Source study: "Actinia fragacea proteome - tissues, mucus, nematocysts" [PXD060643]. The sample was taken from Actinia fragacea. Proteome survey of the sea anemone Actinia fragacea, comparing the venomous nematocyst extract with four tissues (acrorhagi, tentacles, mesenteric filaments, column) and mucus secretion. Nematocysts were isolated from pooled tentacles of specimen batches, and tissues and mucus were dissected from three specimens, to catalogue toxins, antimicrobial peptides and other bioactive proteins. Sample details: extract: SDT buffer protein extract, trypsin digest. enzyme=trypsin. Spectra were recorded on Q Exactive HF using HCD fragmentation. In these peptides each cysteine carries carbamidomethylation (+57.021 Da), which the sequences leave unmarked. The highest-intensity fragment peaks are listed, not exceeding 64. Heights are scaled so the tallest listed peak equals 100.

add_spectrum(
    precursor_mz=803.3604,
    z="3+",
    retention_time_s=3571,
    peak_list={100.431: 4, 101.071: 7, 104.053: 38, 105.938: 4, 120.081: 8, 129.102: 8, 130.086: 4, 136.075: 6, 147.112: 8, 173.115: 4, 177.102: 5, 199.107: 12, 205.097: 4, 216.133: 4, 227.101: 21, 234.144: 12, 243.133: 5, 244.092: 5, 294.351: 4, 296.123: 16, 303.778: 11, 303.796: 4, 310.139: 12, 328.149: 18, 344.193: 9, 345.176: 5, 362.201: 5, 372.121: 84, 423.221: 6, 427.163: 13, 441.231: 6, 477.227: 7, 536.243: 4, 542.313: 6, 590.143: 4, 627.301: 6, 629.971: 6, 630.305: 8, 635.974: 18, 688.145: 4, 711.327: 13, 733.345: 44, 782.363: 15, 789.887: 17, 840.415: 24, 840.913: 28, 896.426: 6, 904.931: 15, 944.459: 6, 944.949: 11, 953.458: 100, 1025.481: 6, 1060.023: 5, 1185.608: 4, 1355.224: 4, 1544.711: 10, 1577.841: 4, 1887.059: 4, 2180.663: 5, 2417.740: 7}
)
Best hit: [Gln->pyro-Glu]-QEMMPETLPDRSEVASFDQSK, high, 99%
Modified residues: cyclisation to pyroglutamate on the N-terminus
Elemental formula: C101H158N26O38S2
Theoretical neutral mass: 2407.0672 Da
Precursor error: -3.2 ppm
Matched intensity: 75%
Backbone bonds with an ion: 13 of 20
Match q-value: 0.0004
Assignments: 147.112 = y1+, 234.144 = y2+, 362.201 = y3+, 477.227 = y4+, 711.327 = y6+, 782.363 = y7+, 627.301 = y11++, 733.345 = y13++, 789.887 = y14++, 840.415 = y15++, 904.931 = y16++, 953.458 = y17++, 372.121 = b3+, 129.102 = y1-H2O+, 130.086 = y1-NH3+, 216.133 = y2-H2O+, 344.193 = y3-H2O+, 345.176 = y3-NH3+, 896.426 = y16-NH3++, 944.459 = y17-H2O++, 944.949 = y17-NH3++, 199.107 = int(PE-CO), 227.101 = int(PE), 244.092 = int(DQ), 310.139 = int(PET-H2O), 328.149 = int(PET), 441.231 = int(PETL), 101.071 = imm(Q), 104.053 = imm(M), 120.081 = imm(F), 840.913 = y15++ isotope